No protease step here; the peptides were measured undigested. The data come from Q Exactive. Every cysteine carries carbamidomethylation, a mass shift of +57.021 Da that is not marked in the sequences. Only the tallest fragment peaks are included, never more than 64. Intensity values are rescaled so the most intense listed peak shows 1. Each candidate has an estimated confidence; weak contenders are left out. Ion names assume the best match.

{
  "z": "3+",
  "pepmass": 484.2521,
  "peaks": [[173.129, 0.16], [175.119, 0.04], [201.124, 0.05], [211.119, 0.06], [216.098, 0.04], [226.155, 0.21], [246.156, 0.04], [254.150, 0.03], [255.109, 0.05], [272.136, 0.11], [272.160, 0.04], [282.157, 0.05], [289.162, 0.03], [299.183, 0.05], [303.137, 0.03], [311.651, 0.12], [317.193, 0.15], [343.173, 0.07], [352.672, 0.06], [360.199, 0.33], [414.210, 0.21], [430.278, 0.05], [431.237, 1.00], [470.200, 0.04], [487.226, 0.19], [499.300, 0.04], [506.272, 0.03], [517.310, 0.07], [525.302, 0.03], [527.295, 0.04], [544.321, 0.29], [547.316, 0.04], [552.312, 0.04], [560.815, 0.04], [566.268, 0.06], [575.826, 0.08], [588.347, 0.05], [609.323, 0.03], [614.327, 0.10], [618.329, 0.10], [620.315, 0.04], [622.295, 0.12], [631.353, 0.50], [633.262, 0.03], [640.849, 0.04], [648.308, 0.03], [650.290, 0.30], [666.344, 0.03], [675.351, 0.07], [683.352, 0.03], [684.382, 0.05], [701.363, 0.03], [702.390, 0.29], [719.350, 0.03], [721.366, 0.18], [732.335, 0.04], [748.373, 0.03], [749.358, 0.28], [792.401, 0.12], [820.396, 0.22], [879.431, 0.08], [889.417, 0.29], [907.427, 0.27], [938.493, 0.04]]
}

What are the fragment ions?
{"289.162": "y2 +RN", "360.199": "y3 +A", "431.237": "y4 +A", "544.321": "y5 +L", "631.353": "y6 +S", "702.390": "y7 +A", "560.815": "y10^2+ +RYV", "618.329": "y11^2+ +D", "675.351": "y12^2+ +N", "216.098": "b2 +TN", "487.226": "b4 +DR", "650.290": "b5 +Y", "749.358": "b6 +V", "820.396": "b7 +A", "907.427": "b8 +S", "272.136": "y2-NH3", "343.173": "y3-NH3", "414.210": "y4-NH3", "527.295": "y5-NH3", "614.327": "y6-NH3", "684.382": "y7-H2O", "609.323": "y11-H2O^2+", "666.344": "y12-H2O^2+", "470.200": "b4-NH3", "633.262": "b5-NH3", "732.335": "b6-NH3", "889.417": "b8-H2O", "622.295": "a5", "721.366": "a6", "792.401": "a7", "879.431": "a8", "173.129": "internal SL-CO", "201.124": "internal SL", "254.150": "internal ASL-H2O", "272.160": "internal ASL", "299.183": "internal AAR"}

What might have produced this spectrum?
TNDRYVASLAARN
Match confidence: almost certain

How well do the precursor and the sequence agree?
The computed m/z is 484.2514; the error is therefore +1.4 ppm.

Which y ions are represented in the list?
y2, y3, y4, y5, y6, y7, y10, y11 and y12.

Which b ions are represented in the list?
b2, b4, b5, b6, b7 and b8.

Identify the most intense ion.
The peak at m/z 431.237 is assigned to y4, which represents the last 4 residues (AARN), charge 1+.